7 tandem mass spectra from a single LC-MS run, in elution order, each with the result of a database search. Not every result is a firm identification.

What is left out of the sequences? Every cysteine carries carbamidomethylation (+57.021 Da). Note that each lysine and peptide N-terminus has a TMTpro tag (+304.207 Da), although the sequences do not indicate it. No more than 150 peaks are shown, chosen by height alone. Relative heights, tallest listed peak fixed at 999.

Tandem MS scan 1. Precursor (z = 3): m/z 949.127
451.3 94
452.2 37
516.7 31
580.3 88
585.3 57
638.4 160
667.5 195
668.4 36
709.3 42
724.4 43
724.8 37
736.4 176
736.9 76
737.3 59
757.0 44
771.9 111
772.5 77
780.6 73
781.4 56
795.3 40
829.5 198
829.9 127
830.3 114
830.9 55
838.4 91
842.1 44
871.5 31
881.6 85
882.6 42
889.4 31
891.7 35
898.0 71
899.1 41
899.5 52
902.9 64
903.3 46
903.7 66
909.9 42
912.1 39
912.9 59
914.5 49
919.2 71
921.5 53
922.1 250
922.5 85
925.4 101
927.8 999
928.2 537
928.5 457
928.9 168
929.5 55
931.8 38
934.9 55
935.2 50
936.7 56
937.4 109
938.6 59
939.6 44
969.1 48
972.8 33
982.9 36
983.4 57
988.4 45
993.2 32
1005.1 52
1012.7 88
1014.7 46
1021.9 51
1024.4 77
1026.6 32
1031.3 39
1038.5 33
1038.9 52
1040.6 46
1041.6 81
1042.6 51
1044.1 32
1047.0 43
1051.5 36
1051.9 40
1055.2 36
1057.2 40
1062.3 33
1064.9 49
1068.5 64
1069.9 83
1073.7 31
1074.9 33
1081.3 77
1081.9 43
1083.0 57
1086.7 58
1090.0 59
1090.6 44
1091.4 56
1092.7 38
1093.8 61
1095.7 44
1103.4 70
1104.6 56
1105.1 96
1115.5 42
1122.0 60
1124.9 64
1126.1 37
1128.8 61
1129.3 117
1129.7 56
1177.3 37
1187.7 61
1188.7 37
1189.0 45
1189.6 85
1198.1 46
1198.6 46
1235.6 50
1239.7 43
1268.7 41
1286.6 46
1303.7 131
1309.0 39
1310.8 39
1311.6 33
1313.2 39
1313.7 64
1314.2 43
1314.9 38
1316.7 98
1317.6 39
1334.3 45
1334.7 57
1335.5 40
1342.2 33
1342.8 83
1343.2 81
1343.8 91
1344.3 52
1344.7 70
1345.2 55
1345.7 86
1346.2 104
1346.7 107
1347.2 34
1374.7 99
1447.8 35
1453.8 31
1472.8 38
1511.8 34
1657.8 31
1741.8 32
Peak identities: 829.5 [b12²⁺], 667.5 [y3], 736.4 [b10²⁺], 638.4 [b3], 1303.7 [y8], 771.9 [b11²⁺], 1374.7 [y9], 1316.7 [b9-H2O], 451.3 [y1], 838.4 [b5], 580.3 [y2], 922.5 [b6-NH3], 881.6 [y5], 1041.6 [y6], 780.6 [y4], 1187.7 [b8], 1334.7 [b9], 921.5 [b6-H2O], 1042.6 [y6 13C], 1235.6 [y18²⁺], 882.6 [y5 13C], 1317.6 [b9-H2O 13C], 452.2 [y1 13C], 668.4 [y3 13C], 1511.8 [y10], 1657.8 [b12]
Peptide call: AFN[Deamidated]AETFTFHADM[Oxidation]CTLSEK (0.95)
Mods: deamidation on N3 and oxidation on M13 | Residues whose order the peaks leave open: F2-N3, A4-E5, T6-T8

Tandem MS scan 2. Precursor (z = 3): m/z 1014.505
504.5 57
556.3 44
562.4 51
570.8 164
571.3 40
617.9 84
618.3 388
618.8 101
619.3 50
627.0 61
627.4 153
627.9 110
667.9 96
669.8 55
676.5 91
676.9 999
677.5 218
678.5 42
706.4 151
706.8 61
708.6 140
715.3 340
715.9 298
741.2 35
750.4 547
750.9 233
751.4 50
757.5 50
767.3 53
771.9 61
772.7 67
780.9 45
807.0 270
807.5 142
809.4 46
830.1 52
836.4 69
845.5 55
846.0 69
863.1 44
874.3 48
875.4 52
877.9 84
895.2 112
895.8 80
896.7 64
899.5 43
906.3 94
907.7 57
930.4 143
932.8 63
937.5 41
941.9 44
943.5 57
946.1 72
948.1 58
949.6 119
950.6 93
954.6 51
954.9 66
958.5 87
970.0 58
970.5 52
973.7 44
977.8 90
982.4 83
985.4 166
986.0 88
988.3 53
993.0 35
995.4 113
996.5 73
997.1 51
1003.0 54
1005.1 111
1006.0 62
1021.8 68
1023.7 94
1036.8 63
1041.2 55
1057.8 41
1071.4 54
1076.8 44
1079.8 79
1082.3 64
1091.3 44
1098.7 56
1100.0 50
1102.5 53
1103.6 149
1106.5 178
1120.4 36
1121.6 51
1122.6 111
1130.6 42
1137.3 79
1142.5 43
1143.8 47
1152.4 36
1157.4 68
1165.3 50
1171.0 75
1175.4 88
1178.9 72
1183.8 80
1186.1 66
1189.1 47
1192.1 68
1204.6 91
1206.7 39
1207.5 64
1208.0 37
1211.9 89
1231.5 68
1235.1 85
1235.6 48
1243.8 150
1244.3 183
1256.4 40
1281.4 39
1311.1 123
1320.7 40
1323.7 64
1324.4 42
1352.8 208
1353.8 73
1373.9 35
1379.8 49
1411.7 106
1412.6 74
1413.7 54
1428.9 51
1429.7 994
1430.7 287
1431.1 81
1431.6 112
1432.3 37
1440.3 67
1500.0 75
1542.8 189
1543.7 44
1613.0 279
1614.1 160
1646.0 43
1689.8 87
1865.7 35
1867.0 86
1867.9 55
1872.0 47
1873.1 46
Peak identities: 676.9 [b10²⁺], 1429.7 [y9], 750.4 [b11²⁺], 715.3 [y9²⁺], 1430.7 [y9 13C], 1613.0 [b12], 807.0 [b12²⁺], 1352.8 [b10], 1542.8 [y10], 1614.1 [b12 13C], 1243.8 [b17²⁺], 1103.6 [y6], 708.6 [b4], 995.4 [y14²⁺], 895.2 [y12²⁺], 1122.6 [b8-H2O], 1411.7 [y9-H2O], 667.9 [b10-H2O²⁺], 1204.6 [y7], 986.0 [y14-H2O²⁺], 1689.8 [y11], 1412.6 [y9-H2O 13C], 1353.8 [b10 13C], 771.9 [y10²⁺], 504.5 [b2], 845.5 [y11²⁺], 809.4 [b5], 556.3 [y4], 1543.7 [y10 13C]
Peptide call: AQGFTEDSIVFLPQTDKCM[Oxidation]TE (0.99)
Mods: oxidation on M19 | Residues whose order the peaks leave open: A1-Q2, G3-F4, E6-D7, S8-I9, P13-Q14, D16-K17, C18-E21

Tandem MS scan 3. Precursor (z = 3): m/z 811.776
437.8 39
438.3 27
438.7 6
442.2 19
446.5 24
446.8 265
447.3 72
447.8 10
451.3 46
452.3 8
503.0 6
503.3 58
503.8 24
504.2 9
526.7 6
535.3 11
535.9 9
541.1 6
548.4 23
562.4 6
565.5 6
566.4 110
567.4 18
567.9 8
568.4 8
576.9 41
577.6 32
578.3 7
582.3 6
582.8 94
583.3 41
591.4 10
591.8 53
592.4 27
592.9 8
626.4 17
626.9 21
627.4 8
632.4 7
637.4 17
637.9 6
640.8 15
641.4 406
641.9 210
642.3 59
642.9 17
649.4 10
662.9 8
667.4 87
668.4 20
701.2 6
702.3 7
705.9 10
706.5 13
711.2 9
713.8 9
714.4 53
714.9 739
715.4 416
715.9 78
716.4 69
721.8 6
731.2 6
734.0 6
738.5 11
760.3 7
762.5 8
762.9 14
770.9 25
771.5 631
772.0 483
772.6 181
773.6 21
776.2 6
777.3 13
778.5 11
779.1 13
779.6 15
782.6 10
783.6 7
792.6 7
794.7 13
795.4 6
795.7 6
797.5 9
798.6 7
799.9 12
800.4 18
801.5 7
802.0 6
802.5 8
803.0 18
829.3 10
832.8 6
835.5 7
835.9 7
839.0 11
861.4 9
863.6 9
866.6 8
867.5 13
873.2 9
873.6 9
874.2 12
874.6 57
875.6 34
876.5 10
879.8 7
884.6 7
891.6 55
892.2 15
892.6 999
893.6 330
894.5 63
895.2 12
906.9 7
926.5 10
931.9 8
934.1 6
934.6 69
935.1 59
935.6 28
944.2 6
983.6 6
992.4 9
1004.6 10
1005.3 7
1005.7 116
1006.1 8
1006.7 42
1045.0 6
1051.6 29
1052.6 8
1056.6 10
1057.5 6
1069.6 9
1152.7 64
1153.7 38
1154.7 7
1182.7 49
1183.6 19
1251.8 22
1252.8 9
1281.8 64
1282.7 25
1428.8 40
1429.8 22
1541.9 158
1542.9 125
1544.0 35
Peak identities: 892.6 [y5], 714.9 [b10²⁺], 771.5 [b11²⁺], 641.4 [b9²⁺], 893.6 [y5 13C], 446.8 [y5²⁺], 1541.9 [b11], 1542.9 [b11 13C], 1005.7 [y6], 566.4 [y2], 582.8 [b8-H2O²⁺], 667.4 [y3], 934.6 [b14²⁺], 1152.7 [y7], 1281.8 [b9], 503.3 [y6²⁺], 874.6 [y5-H2O], 591.8 [b8²⁺], 1182.7 [b8], 451.3 [y1], 576.9 [y7²⁺], 1428.8 [b10], 1153.7 [y7 13C], 1051.6 [b7-H2O], 1282.7 [b9 13C], 548.4 [y2-H2O], 1429.8 [b10 13C], 1251.8 [y8], 668.4 [y3 13C], 1183.6 [b8 13C], 567.4 [y2 13C], 1252.8 [y8 13C], 1052.6 [b7-H2O 13C], 452.3 [y1 13C]
Peptide call: QGFTEDSIVFLPQTDK (0.99)
Mods: only the fixed ones | Residues whose order the peaks leave open: Q1-I8, P12-Q13

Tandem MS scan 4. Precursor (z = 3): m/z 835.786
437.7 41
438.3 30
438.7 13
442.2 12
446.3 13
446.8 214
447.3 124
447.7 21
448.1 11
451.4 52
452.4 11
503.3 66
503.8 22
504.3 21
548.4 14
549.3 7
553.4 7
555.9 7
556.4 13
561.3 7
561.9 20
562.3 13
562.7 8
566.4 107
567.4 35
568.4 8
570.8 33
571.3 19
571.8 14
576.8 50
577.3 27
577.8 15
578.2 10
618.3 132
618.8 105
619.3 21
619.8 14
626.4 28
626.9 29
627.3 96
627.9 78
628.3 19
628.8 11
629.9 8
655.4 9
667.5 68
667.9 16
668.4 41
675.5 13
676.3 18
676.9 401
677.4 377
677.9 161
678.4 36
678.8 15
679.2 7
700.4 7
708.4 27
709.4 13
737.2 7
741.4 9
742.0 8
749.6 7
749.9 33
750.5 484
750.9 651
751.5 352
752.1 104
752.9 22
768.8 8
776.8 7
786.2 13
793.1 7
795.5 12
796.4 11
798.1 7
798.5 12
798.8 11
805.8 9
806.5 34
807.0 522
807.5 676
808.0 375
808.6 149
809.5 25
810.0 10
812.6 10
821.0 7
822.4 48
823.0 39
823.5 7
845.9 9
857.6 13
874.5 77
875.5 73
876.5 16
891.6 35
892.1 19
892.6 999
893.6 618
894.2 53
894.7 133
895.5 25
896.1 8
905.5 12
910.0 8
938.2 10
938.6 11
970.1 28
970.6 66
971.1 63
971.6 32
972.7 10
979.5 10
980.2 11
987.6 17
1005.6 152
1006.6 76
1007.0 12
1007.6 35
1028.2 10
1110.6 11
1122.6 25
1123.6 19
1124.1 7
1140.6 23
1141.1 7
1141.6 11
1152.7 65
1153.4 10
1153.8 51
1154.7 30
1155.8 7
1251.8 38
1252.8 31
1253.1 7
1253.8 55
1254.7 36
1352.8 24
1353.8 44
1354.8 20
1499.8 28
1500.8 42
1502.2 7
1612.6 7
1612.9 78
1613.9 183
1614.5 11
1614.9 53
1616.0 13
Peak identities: 892.6 [y5], 893.6 [y5 13C], 807.0 [b12²⁺], 750.5 [b11²⁺], 676.9 [b10²⁺], 446.8 [y5²⁺], 1005.6 [y6], 618.3 [b9-H2O²⁺], 566.4 [y2], 627.3 [b9²⁺], 1612.9 [b12], 874.5 [y5-H2O], 1006.6 [y6 13C], 667.5 [y3], 1152.7 [y7], 1253.8 [b9], 451.4 [y1], 1251.8 [y8], 1254.7 [b9 13C], 567.4 [y2 13C], 570.8 [b8²⁺], 1252.8 [y8 13C], 1499.8 [b11], 970.1 [b15²⁺], 626.4 [y8²⁺], 708.4 [b4], 1122.6 [b8-H2O], 1352.8 [b10], 1140.6 [b8], 1123.6 [b8-H2O 13C], 709.4 [b4 13C], 452.4 [y1 13C]
Peptide call: AQGFTEDSIVFLPQTDK with an M+1 precursor (0.80)

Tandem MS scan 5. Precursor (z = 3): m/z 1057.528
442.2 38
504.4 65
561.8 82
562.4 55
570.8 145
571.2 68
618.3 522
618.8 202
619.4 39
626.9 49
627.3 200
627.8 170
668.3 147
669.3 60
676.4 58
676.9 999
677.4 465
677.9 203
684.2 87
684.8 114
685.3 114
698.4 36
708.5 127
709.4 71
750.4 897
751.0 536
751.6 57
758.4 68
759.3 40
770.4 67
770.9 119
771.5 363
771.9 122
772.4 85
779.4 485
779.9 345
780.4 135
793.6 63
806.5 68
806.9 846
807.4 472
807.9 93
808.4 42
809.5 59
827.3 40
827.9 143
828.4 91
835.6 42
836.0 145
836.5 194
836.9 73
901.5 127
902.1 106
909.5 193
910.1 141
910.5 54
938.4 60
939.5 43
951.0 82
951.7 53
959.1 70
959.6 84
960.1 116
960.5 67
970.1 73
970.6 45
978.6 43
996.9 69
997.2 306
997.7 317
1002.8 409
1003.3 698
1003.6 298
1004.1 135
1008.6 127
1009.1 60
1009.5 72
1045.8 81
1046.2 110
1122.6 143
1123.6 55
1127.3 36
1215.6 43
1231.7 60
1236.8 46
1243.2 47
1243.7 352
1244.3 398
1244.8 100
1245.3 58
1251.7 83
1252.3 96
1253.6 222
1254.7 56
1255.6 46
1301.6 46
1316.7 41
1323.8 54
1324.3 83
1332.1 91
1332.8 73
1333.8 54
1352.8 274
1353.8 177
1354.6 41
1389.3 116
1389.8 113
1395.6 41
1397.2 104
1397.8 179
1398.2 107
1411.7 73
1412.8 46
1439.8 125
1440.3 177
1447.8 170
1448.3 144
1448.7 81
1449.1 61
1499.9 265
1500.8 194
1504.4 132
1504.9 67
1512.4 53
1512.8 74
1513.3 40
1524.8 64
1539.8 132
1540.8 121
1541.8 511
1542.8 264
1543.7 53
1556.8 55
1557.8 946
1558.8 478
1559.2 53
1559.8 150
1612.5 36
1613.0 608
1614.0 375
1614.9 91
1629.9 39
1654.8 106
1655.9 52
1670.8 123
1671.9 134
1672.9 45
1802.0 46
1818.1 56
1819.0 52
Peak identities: 1557.8 [y10], 750.4 [b11²⁺], 806.9 [b12²⁺], 1613.0 [b12], 779.4 [y10²⁺], 1558.8 [y10 13C], 1614.0 [b12 13C], 1243.7 [b17²⁺], 1352.8 [b10], 1499.9 [b11], 1253.6 [b9], 1500.8 [b11 13C], 909.5 [y12²⁺], 1353.8 [b10 13C], 1447.8 [b20²⁺], 836.0 [y11²⁺], 1122.6 [b8-H2O], 1671.9 [y11 13C], 1539.8 [y10-H2O], 708.5 [b4], 1670.8 [y11], 1540.8 [y10-H2O 13C], 1397.2 [b19²⁺], 684.2 [y5], 970.1 [b15²⁺], 1332.8 [y8], 709.4 [b4 13C], 959.1 [y13²⁺], 504.4 [b2], 809.5 [b5], 1818.1 [y12], 1254.7 [b9 13C], 1323.8 [b18²⁺], 1512.4 [b21²⁺], 1819.0 [y12 13C]
Peptide call: AQGFTEDSIVFLPQTDKCM[Oxidation]TEQ with an M+1 precursor (0.90)
Mods: oxidation on M19 | Residues whose order the peaks leave open: A1-Q2, G3-F4, E6-I9, P13-Q14, D16-K17

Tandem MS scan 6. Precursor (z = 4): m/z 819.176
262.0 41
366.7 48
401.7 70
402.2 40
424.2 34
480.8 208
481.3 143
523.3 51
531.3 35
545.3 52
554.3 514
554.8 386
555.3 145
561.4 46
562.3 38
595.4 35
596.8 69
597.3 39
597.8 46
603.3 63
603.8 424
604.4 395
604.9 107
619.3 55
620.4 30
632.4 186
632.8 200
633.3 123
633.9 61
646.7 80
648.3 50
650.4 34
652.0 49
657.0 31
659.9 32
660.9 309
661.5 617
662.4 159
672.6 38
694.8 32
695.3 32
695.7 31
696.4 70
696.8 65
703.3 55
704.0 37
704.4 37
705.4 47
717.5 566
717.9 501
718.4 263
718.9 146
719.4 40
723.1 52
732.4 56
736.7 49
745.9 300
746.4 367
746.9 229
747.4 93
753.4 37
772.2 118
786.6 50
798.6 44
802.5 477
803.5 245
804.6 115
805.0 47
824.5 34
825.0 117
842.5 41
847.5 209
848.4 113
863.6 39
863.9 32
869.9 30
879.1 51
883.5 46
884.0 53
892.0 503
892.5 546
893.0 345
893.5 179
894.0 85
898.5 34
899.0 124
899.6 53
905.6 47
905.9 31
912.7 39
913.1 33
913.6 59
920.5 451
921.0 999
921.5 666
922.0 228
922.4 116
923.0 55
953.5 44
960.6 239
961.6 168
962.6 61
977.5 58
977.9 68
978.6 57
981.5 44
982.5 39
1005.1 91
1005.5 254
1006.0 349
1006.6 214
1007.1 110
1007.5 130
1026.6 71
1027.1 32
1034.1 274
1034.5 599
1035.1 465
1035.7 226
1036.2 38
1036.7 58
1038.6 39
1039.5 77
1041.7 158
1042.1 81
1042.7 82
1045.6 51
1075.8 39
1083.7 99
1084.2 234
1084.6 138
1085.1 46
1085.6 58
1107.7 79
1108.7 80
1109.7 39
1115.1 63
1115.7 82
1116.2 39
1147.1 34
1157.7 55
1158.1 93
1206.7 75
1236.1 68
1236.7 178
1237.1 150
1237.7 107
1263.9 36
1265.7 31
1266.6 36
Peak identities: 921.0 [y18²⁺], 1034.5 [y21²⁺], 892.5 [y17²⁺], 802.5 [y8], 1005.5 [b18²⁺], 803.5 [y8 13C], 960.6 [b7], 1084.2 [y22²⁺], 847.5 [b6], 1236.7 [b22²⁺], 961.6 [b7 13C], 772.2 [y23³⁺], 848.4 [b6 13C], 1107.7 [b8], 1206.7 [b9], 732.4 [b5], 619.3 [b4], 648.3 [y6], 705.4 [y7], 561.4 [y5]
Peptide call: EAGGIDLFVGGIGPDGHIAFN[Deamidated]EPGSSLVSR (0.25); else EAGGIDLFVGGIGPDGHIAFNEPGSSLVSR with an M+1 precursor (0.15)
A deamidated peptide is hard to tell from a heavier isotope of the unmodified one.

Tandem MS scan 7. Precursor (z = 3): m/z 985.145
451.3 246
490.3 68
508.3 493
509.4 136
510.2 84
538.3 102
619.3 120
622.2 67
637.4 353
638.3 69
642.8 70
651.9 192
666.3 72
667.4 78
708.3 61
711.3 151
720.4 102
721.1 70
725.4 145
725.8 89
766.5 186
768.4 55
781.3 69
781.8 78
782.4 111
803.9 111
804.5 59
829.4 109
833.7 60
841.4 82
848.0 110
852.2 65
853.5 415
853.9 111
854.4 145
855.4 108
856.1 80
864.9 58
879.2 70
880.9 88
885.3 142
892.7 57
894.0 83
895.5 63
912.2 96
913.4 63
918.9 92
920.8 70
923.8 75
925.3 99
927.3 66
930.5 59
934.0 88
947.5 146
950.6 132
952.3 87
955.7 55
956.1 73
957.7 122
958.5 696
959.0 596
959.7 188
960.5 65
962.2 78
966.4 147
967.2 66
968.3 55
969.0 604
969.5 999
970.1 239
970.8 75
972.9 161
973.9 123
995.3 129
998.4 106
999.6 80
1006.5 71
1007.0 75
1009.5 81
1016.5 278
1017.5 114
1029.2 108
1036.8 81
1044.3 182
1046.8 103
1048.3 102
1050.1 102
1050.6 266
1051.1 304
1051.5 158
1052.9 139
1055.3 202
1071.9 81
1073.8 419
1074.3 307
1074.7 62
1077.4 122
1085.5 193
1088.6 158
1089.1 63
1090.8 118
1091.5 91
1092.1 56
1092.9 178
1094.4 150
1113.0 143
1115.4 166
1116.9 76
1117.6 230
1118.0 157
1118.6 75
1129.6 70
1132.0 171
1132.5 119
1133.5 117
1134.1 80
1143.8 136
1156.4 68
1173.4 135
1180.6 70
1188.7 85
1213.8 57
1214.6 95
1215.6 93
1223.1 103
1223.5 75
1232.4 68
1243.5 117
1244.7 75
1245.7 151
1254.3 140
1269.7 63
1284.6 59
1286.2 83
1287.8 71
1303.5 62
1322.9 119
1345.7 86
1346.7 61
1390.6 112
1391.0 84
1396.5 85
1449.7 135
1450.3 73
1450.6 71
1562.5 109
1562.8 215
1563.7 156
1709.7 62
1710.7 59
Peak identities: 969.0 [b13²⁺], 508.3 [y2], 853.5 [y5], 637.4 [y3], 1016.5 [y6], 1050.6 [b14²⁺], 451.3 [y1], 766.5 [y4], 725.4 [b9²⁺], 509.4 [y2 13C], 1449.7 [b9], 1017.5 [y6 13C], 1223.1 [b17²⁺], 934.0 [y13²⁺], 781.8 [b10²⁺], 1129.6 [y7], 638.3 [y3 13C], 490.3 [y2-H2O], 708.3 [b3], 1284.6 [b8-H2O]
Peptide call: CNENYTTDFIFNLYSEEGK with an M+1 precursor (0.90)
Mods: only the fixed ones | From protein: ATP-dependent 6-phosphofructokinase (PFKM, F6WXS8) | Residues whose order the peaks leave open: C1-E3, N4-T6, T7-F9, F11-N12

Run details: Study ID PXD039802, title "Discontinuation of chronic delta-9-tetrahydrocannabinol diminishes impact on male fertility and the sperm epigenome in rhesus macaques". Material from Macaca mulatta was analysed. Seminal fluid proteins digested on S-Trap micro with trypsin, labelled with TMTpro 18-plex in two plexes with pooled references; 2D reversed-phase fractionation (20 fractions), 140-min LC, Orbitrap Fusion SPS-MS3. Conditions of this sample: run type: fraction series; material: seminal fluid; mixed conditions: pre-THC, moderate THC, heavy THC and post-discontinuation samples plus pooled reference. Enzymatic digestion was performed using trypsin. Data acquired on Orbitrap Fusion. The fragment scans are low resolution (about ±0.5 m/z).